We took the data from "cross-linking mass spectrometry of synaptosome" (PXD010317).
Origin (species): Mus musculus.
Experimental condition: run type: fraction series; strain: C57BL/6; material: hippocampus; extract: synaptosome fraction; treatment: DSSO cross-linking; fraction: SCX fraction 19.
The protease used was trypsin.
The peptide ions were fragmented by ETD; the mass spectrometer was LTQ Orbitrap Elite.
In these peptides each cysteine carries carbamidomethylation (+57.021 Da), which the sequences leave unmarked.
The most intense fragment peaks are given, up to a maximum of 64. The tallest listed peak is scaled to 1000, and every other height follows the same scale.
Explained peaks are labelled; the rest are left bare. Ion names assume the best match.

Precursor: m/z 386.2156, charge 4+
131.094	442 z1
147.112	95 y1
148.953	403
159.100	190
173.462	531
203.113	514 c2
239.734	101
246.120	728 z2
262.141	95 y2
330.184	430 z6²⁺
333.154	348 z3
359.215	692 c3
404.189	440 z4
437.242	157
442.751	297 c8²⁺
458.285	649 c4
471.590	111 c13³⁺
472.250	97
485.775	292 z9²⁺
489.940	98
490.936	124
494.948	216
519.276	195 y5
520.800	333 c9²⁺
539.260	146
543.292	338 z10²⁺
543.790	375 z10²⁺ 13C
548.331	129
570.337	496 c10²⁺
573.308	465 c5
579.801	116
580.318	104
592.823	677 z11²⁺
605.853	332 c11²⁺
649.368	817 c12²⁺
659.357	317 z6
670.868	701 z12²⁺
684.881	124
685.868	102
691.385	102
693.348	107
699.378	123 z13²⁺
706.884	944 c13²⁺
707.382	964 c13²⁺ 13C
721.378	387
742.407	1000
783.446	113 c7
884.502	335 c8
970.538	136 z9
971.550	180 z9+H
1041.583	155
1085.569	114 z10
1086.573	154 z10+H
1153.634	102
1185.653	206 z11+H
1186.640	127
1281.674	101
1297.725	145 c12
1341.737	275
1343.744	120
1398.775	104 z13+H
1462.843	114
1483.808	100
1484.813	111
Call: QGRVDLPTRVASDK 99%
Mods: none; Theoretical neutral mass: 1540.8322 Da; Error: +0.7 ppm; Matched intensity: 72%; From protein: ubiquitinyl hydrolase 1 (Usp31, E9Q6Y8); Location: 435-448; Measured neutral mass: 1540.833 Da